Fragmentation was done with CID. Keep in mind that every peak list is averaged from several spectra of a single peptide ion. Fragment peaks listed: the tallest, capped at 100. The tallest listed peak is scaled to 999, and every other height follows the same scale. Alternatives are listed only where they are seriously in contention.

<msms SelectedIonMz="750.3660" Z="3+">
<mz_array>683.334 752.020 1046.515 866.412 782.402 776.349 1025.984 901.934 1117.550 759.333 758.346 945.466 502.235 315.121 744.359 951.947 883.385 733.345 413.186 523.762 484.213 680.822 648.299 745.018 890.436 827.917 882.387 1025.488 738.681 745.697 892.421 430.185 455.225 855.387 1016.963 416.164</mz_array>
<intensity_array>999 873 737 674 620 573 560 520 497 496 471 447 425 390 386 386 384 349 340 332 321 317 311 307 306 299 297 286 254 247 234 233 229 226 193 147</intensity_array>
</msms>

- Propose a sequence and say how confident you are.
  QAFTAEQINEATYVDIHGNK [near certain, 99%]

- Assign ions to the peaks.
  315.121 NEA internal; 430.185 TAEQ internal; 455.225 y4; 523.762 y9^2+; 648.299 b6; 680.822 y12^2+; 683.334 y6; 744.359 precursor-H2O^3+; 758.346 b7-H2O; 759.333 b7-NH3; 776.349 b7; 782.402 y7; 892.421 y16-H2O^2+; 945.466 y8; 951.947 y17^2+; 1016.963 y18-NH3^2+; 1025.488 y18^2+; 1025.984 y18^2+ isotope; 1046.515 y9; 1117.550 y10

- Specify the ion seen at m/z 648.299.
  The peak at m/z 648.299 is assigned to b6, which represents the first 6 residues (QAFTAE), charge 1+.

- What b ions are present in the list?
  b6 and b7.

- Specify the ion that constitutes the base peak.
  It is y6 at m/z 683.334: the last 6 residues (DIHGNK), charge 1+.

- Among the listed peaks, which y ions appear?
  y4, y6, y7, y8, y9, y10, y12, y17 and y18.